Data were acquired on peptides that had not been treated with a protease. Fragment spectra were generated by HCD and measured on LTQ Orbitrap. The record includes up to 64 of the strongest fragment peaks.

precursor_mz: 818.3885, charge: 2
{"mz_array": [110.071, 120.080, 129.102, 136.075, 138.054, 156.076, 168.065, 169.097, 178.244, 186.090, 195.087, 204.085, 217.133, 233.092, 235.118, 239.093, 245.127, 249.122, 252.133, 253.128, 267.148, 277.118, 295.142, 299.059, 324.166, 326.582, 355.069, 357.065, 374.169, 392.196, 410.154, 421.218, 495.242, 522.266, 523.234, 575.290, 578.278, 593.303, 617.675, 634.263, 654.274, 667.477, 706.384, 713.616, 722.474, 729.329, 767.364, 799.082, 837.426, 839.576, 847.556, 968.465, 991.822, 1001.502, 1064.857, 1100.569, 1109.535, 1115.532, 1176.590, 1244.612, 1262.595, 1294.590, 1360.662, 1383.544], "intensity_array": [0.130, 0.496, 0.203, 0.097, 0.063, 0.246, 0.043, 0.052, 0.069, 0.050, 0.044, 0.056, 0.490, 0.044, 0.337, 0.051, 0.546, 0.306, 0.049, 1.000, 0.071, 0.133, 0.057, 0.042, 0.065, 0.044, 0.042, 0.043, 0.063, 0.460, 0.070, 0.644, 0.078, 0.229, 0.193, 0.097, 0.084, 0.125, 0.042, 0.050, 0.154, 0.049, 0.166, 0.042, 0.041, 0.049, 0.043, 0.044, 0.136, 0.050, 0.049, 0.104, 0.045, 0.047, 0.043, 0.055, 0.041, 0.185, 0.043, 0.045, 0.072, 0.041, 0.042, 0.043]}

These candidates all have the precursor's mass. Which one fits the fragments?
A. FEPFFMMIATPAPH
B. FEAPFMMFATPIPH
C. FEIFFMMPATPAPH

A; FEPFFMMIATPAPH.

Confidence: 99%
Ions assigned: imm(H) at 110.07, imm(F) at 120.08, y1 at 156.08, internal-PA at 169.10, internal-PF-CO at 217.13, y2-H2O at 235.12, internal-PF at 245.13, a2 at 249.12, y2 at 253.13, internal-FF-CO at 267.15, b2 at 277.12, internal-FF at 295.14, y3 at 324.17, b3 at 374.17, internal-PFF at 392.20, internal-FMM at 410.15, y4 at 421.22, y5 at 522.27, internal-PFFM at 523.23, y6-H2O at 575.29, y6 at 593.30, internal-PFFMM at 654.27, y7 at 706.38, y8 at 837.43, y9 at 968.47, y10 at 1115.53, y11 at 1262.60, b11-H2O at 1294.59